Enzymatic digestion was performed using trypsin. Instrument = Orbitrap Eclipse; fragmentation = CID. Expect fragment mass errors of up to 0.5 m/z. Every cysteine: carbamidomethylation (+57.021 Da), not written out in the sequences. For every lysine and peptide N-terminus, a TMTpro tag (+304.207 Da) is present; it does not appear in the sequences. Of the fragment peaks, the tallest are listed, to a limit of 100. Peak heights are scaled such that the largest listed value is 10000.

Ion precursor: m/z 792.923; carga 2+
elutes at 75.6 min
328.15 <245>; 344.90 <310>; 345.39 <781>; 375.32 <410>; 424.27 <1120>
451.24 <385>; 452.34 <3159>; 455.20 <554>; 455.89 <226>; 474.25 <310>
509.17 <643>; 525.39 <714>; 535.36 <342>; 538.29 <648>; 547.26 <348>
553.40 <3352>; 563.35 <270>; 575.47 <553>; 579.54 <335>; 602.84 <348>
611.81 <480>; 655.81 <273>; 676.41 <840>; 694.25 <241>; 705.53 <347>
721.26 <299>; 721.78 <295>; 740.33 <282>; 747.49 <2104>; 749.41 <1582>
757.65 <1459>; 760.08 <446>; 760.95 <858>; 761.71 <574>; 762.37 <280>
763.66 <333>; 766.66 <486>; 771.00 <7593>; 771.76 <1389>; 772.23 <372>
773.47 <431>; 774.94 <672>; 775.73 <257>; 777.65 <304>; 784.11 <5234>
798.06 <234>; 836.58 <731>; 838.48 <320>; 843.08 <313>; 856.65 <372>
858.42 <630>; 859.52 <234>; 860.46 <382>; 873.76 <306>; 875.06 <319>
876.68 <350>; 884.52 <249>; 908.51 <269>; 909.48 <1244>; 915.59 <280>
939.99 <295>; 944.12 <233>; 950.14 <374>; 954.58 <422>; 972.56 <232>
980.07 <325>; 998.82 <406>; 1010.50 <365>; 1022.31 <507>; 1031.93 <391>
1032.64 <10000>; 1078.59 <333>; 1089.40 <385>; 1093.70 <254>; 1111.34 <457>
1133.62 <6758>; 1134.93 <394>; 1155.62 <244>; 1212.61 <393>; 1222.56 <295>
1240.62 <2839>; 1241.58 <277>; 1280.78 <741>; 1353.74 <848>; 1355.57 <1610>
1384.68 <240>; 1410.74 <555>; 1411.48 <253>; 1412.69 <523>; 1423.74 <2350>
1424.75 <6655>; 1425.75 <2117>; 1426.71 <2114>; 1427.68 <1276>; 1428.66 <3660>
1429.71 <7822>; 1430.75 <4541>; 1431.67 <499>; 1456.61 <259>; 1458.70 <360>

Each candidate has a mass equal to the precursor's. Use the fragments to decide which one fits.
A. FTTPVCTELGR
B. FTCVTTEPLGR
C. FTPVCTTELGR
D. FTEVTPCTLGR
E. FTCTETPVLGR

Final answer: C, FTPVCTTELGR. Matched ions (b and y): 12 for A, 9 for B, 16 for C, 8 for D and 9 for E.

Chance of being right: 99%
Fragment matches:
mz,ion
345.39,y3
424.27,a1
452.34,b1
474.25,y4
525.39,a2
535.36,b2-H2O
553.40,b2
676.41,y6
749.41,b4
784.11,parent-H2O++
909.48,b5
1010.50,b6
1032.64,y9
1093.70,b7-H2O
1133.62,y10
1222.56,b8-H2O
1240.62,b8
1241.58,b8 13C
1353.74,b9
1410.74,b10